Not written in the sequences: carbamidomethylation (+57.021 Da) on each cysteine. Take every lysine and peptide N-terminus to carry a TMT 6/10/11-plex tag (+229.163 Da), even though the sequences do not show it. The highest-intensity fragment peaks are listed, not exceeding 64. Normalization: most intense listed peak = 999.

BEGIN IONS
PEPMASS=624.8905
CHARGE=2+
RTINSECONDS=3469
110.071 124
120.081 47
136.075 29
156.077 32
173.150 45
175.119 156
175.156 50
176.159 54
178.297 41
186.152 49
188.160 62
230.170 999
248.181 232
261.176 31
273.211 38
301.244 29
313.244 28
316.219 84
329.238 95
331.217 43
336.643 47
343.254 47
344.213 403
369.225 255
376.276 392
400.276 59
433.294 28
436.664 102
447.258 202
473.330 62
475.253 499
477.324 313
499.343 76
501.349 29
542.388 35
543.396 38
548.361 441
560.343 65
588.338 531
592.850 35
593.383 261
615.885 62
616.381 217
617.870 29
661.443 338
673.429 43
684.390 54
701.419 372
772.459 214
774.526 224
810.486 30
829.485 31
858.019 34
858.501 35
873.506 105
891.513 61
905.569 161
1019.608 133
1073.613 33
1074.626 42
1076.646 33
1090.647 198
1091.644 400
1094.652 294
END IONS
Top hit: NMLLATK
Probability correct: 99%
PTMs: only the fixed ones
Molecular formula: C50[13C]8H103N11[15N]2O14S
Calculated mass: 1247.7677 Da
Precursor mass error: -1.0 ppm
Intensity explained: 61%
Bonds covered: 6 of 6
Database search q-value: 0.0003
Precursor neutral mass: 1247.766 Da
Labelled peaks: 376.276: y1, 477.324: y2, 548.361: y3, 661.443: y4, 774.526: y5, 905.569: y6, 344.213: b1, 475.253: b2, 588.338: b3, 701.419: b4, 772.459: b5, 873.506: b6, 684.390: b4-NH3, 316.219: a1, 447.258: a2, 560.343: a3, 673.429: a4, 615.885: precursor-H2O++, 616.381: precursor-NH3++, 230.170: whole tag

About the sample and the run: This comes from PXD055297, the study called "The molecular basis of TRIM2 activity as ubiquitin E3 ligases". The study's record names Homo sapiens and Mus musculus. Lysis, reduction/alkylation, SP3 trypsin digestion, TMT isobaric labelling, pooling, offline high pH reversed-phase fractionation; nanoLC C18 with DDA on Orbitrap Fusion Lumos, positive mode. Recorded for this sample: method: TMT isobaric labelling, high pH reversed-phase fractionation, nanoLC-MS/MS DDA; fraction: fraction 7. The digestion used trypsin. Which fragmentation method? HCD.